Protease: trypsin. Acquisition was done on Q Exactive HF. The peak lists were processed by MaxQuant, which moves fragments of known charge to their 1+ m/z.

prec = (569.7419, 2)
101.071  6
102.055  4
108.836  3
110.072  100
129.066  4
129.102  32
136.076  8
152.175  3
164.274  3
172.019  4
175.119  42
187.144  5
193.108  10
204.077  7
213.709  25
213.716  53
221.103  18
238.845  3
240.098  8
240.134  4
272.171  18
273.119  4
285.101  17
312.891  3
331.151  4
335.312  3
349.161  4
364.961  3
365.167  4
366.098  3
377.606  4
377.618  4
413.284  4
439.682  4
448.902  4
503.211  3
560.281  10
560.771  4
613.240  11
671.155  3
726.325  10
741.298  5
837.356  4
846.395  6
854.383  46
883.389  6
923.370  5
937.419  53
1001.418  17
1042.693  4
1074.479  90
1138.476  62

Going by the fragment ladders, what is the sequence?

Precursor: m/z 569.7419; charge: 2+; neutral mass: 1137.469 Da.

y ladder, starting at 19.018 for water plus a proton, read from the C-terminus:
y1 175.119: +156.101 = R
y ion 613.240: +438.121 = a gap, left open
y ion 726.325: +113.085 = L/I
y ion 854.383: +128.058 = Q
y ion 1001.418: +147.035 = M(+15.99)
Subtracting the last y ion from MH+: 137.06 = H

Putting the steps together: HM[+15.9949]QL<438.121>R. This is not a full sequence. L stands for leucine or isoleucine, which have the same mass.

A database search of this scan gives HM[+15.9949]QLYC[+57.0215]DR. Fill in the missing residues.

438.121 = YC[+57.0215]D (calculated 438.121)
Whole peptide: calculated 1137.470 Da, measured 1137.469.

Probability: 99%
Fragment matches:
175.119  y1 +R
613.240  y4 +YC[+57.0215]D
726.325  y5 +L
854.383  y6 +Q
1001.418  y7 +M[+15.9949]
285.101  b2 +HM[+15.9949]
273.119  y2-NH3
837.356  y6-NH3
937.419  y7-CH4SO
221.103  b2-CH4SO
349.161  b3-CH4SO
1138.476  precursor
101.071  imm. Q
110.072  imm. H
136.076  imm. Y